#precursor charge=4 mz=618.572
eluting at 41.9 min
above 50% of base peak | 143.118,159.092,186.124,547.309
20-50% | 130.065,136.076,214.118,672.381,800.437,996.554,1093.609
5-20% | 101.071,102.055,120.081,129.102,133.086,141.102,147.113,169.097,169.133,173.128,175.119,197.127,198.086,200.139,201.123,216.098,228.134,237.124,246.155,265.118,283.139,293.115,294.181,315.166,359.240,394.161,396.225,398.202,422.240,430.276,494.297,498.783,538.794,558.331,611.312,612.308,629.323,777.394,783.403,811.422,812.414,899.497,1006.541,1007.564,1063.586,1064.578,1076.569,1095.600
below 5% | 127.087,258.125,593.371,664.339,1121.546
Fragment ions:
175.119 → y1
246.155 → y2
359.240 → y3
430.276 → y4
558.331 → y5
672.381 → y6
800.437 → y7
899.497 → y8
996.554 → y9
498.783 → y9^2
1093.609 → y10
547.309 → y10^2
214.118 → b2
629.323 → b6
1121.546 → b10
783.403 → y7-17
538.794 → y10-17^2
283.139 → b3-18
396.225 → b4-18
611.312 → b6-18
812.414 → b8-17
186.124 → a2
141.102 → int. AP-28
169.097 → int. AP
169.133 → int. PV-28
173.128 → int. SI-28
197.127 → int. PV
198.086 → int. NT-18
200.139 → int. IN-28
201.123 → int. SI
216.098 → int. NT
228.134 → int. IN
237.124 → int. TY-28
258.125 → int. WA
265.118 → int. TY
293.115 → int. YE
294.181 → int. PPV
315.166 → int. SIN
394.161 → int. TYE
422.240 → int. PPVQ
664.339 → int. PPVQNQ
101.071 → Q immonium
102.055 → E immonium
136.076 → Y immonium
159.092 → W immonium
Best candidate: NVSINTVTYEWAPPVQNQALAR - 99%
Calculated monoisotopic mass: 2470.2605 Da
Protein: Testin (TES, Q9UGI8)
Protein's organism: Homo sapiens
Observed mass: 2470.259 Da

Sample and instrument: The sample was sourced from Homo sapiens. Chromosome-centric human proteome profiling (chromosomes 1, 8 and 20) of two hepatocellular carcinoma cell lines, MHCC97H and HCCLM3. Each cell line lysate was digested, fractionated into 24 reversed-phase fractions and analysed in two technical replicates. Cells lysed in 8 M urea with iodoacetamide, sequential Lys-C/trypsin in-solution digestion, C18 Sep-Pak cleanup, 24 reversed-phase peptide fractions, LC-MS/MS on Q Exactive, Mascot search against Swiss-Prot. Note that fragmentation was by HCD.